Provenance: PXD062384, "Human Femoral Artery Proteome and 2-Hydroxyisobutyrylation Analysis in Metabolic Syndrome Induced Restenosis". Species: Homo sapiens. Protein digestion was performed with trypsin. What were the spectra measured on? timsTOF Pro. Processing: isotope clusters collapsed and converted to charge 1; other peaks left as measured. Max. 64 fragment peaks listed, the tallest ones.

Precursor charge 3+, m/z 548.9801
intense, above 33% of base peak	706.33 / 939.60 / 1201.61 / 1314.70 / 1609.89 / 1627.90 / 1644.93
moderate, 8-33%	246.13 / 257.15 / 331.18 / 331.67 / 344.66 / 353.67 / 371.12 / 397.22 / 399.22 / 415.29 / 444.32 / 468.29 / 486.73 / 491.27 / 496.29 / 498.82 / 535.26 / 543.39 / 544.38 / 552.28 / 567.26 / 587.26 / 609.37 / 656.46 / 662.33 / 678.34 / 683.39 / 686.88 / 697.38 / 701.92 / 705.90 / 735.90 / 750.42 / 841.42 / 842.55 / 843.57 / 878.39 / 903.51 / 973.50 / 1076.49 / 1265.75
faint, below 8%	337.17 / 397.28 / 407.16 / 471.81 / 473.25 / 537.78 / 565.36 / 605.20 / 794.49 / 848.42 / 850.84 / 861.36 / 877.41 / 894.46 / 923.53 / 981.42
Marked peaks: y4 = 444.32; y5 +V = 543.39; y6 +I = 656.46; y7 +W = 842.55; y8 +P = 939.60; b6 = 706.33; b6 2+ = 353.67; b10 = 1201.61; b11 +I = 1314.70; b5-H2O = 587.26; b6-H2O 2+ = 344.66; prec = 1644.93; internal PWI = 397.22; internal VIIA = 397.28; internal PWIV = 496.29; internal PWIVI = 609.37
Plausible peptides:
* KDHSHTPWIVIIAK | 90%
PTMs: none; Elemental formula: C77H121N21O19; Precursor error: +2.3 ppm; Share of listed intensity explained: 42%; Protein: NEDD8-activating enzyme E1 regulatory subunit (NAE1, Q13564); Residues whose order the peaks leave open: K1-T6, I12-K14